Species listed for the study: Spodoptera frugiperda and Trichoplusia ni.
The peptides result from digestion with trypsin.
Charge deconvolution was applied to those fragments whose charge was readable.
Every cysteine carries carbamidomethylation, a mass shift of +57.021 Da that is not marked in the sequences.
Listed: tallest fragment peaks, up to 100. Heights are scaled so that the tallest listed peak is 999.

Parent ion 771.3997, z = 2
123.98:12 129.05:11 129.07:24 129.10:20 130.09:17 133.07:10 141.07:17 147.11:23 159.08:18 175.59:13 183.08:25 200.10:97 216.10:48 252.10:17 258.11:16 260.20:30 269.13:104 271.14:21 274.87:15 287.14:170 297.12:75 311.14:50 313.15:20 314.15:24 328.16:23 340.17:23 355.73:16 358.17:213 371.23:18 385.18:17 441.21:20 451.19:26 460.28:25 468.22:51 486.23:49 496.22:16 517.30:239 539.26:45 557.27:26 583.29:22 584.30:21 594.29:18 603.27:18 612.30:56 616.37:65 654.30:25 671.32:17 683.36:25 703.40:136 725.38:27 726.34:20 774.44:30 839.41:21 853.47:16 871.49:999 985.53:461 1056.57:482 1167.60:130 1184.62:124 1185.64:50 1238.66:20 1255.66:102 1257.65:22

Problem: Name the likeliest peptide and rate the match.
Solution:
1) ASQAQANPASVGAEIK, 0.99

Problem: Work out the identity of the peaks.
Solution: 129.07 int(GA), 129.10 y1-H2O, 130.09 y1-NH3, 141.07 b2-H2O, 147.11 y1, 159.08 b2, 200.10 int(QA), 216.10 int(SQ), 258.11 int(GAE), 260.20 y2, 269.13 b3-H2O, 271.14 int(AQA), 287.14 b3, 328.16 int(QAQ), 340.17 b4-H2O, 358.17 b4, 371.23 y3-H2O, 385.18 int(AQAN), 460.28 y4, 468.22 b5-H2O, 486.23 b5, 517.30 y5, 539.26 b6-H2O, 557.27 b6, 584.30 y12-NH3++, 616.37 y6, 683.36 y14-H2O++, 703.40 y7, 774.44 y8, 853.47 y9-H2O, 871.49 y9, 985.53 y10, 1056.57 y11, 1167.60 y12-NH3, 1184.62 y12, 1255.66 y13

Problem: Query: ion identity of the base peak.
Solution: m/z 871.49 is identified as y9, representing the last 9 residues (PASVGAEIK), charge 1+.

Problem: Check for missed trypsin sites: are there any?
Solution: The peptide contains none.

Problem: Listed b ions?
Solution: b2, b3, b4, b5 and b6.